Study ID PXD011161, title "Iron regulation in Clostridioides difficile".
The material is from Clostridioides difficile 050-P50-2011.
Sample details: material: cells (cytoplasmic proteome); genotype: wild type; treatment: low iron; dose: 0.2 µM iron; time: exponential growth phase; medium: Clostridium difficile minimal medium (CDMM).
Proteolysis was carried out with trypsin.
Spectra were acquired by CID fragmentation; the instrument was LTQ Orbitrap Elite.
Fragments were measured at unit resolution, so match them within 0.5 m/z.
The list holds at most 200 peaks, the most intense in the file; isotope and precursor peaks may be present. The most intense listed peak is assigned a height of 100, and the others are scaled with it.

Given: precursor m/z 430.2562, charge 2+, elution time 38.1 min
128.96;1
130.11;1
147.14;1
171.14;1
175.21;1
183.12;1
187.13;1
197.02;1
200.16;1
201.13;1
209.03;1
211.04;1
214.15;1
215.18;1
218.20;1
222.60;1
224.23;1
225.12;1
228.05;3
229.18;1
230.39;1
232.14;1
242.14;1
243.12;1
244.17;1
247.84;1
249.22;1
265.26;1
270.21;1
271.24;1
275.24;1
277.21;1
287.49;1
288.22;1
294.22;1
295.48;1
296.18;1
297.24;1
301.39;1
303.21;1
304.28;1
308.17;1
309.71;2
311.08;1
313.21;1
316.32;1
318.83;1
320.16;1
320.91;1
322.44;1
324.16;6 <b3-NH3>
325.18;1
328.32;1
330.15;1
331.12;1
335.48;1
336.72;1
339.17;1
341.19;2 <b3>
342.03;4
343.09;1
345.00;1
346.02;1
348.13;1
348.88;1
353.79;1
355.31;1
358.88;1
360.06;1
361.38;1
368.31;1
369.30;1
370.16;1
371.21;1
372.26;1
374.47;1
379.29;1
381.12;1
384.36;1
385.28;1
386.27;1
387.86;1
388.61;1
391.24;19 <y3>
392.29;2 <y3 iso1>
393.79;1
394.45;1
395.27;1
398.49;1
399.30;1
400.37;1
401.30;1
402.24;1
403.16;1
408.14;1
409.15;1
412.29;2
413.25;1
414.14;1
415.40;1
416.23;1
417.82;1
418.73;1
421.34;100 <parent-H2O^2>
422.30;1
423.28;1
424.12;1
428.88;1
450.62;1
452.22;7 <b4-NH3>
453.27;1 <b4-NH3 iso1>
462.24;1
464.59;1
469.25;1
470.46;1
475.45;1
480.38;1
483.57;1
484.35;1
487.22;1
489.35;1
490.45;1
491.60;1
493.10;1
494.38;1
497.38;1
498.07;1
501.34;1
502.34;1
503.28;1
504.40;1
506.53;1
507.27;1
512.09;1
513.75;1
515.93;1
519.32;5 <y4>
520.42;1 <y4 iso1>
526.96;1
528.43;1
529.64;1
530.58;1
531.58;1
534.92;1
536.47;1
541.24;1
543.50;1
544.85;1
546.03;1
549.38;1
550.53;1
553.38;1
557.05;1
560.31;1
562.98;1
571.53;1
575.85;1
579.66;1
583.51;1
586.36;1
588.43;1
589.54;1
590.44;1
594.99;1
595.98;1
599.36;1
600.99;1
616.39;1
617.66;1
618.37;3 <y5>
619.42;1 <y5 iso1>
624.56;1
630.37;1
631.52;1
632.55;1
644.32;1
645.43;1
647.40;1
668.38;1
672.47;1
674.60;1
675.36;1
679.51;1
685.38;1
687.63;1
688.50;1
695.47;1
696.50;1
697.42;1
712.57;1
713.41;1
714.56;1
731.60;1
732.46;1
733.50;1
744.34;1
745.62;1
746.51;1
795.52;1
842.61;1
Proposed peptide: QIVQPFK (prob. 50%) or QLVQPFK (prob. 50%)
Mass alone cannot separate the I and L versions.
Neutral mass: 858.498 Da